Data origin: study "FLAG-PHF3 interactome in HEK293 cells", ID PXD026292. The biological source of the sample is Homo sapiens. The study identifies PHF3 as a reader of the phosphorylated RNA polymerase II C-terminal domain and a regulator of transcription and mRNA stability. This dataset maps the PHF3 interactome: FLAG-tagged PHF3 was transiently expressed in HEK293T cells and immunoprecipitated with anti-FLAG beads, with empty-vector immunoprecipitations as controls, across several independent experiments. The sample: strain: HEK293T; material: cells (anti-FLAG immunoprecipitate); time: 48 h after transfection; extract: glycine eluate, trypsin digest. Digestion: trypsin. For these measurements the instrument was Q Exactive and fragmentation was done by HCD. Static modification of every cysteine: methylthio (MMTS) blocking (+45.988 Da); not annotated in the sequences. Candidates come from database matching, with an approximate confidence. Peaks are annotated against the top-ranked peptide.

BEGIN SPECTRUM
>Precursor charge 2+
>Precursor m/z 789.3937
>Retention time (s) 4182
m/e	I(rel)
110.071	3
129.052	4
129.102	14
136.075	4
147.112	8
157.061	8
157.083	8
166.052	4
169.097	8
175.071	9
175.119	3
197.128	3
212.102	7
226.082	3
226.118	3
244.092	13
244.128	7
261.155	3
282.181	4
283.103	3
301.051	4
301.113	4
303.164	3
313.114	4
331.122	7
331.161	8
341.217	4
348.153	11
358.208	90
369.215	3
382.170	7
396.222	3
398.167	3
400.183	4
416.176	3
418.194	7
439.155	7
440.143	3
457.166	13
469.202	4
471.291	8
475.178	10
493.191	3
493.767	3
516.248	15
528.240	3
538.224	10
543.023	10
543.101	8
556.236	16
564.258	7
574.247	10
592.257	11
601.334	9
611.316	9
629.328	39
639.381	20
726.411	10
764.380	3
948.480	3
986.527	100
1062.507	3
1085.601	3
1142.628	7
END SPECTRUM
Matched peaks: y1-H2O = 129.102 | Imm-Y = 136.075 | y1 = 147.112 | b2-H2O = 157.061 | PA internal = 169.097 | b2 = 175.071 | VP internal = 197.128 | PN internal = 212.102 | b3-H2O = 244.092 | y2-NH3 = 244.128 | y2 = 261.155 | PAI internal = 282.181 | b4-H2O = 331.122 | SSGV internal = 331.161 | PYS internal = 348.153 | y3 = 358.208 | SPAI internal = 369.215 | AIPN internal = 396.222 | y4 = 471.291 | b6-H2O = 475.178 | b6 = 493.191 | y9++ = 493.767 | a7 = 564.258 | b7-H2O = 574.247 | b7 = 592.257 | PYSPAI internal = 629.328 | y6 = 639.381 | y7 = 726.411 | y9 = 986.527 | y10 = 1085.601 | y11 = 1142.628
Interpretation: SSSSSGVPYSPAIPNK
How sure: high
Other candidates: none
Mods: none | Formula: C68H108N18O25 | Calculated mass: 1576.7733 Da | Backbone bonds with an ion: 10 of 15 | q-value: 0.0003 | Protein: Exocyst complex component 7 (EXOC7, Q9UPT5) | Location: 241-256 | Taxon: Homo sapiens